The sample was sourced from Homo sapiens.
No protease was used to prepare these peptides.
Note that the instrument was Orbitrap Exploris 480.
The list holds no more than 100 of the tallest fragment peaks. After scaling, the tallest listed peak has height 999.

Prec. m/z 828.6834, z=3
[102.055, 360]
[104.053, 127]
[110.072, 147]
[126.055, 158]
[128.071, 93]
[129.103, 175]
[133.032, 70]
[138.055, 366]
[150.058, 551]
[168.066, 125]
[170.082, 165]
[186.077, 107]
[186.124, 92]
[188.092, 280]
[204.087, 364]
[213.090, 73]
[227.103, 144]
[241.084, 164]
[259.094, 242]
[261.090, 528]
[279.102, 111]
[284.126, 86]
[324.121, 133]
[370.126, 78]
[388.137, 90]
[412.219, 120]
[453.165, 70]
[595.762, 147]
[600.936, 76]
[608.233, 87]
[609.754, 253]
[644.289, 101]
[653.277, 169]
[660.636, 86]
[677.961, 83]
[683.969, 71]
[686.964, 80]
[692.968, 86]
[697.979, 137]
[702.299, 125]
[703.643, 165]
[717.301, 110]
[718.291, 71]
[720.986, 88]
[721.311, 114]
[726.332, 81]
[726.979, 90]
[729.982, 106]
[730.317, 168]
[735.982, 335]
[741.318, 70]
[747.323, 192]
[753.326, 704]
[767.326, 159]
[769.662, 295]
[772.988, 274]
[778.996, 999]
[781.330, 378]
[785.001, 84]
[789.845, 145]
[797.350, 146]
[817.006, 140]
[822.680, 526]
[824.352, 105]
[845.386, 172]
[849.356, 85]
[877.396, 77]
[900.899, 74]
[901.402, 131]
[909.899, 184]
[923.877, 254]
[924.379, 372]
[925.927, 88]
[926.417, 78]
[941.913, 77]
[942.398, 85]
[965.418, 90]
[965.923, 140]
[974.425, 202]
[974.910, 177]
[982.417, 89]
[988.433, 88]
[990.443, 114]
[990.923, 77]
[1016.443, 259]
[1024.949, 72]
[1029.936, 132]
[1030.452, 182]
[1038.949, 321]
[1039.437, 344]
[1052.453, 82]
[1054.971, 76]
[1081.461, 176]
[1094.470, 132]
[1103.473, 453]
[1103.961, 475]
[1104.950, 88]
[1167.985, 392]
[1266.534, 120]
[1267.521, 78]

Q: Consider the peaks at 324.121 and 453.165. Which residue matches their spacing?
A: They sit 129.044 apart, and that matches glutamate (E) (residue mass 129.043).

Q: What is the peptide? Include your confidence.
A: [Gln->pyro-Glu]-QDPEGKGEQEHSQQKEEEEEM
Certainty: 99%

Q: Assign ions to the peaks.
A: Imm-E at 102.055, Imm-M at 104.053, Imm-H at 110.072, y(1) at 150.058, y(2)-H2O at 261.090, y(2) at 279.102, internal PEG at 284.126, b(3) at 324.121, internal EEE-H2O at 370.126, internal EEE at 388.137, internal PEGK at 412.219, b(4) at 453.165, b(11)^2 at 609.754, b(12)^2 at 653.277, y(11)^2 at 702.299, b(13)^2 at 717.301, y(19)^3 at 753.326, b(14)^2 at 781.330, parent-H2O^3 at 822.680, b(8) at 824.352, b(15)^2 at 845.386, b(16)-H2O^2 at 900.899, b(16)-NH3^2 at 901.402, b(16)^2 at 909.899, y(15)^2 at 923.877, y(15)^2 13C at 924.379, b(17)-H2O^2 at 965.418, b(17)-NH3^2 at 965.923, b(17)^2 at 974.425, y(17)^2 at 1016.443, b(18)-H2O^2 at 1029.936, b(18)-NH3^2 at 1030.452, b(18)^2 at 1038.949, b(10) at 1081.461, b(19)-H2O^2 at 1094.470, b(19)^2 at 1103.473, b(20)^2 at 1167.985, y(10) at 1266.534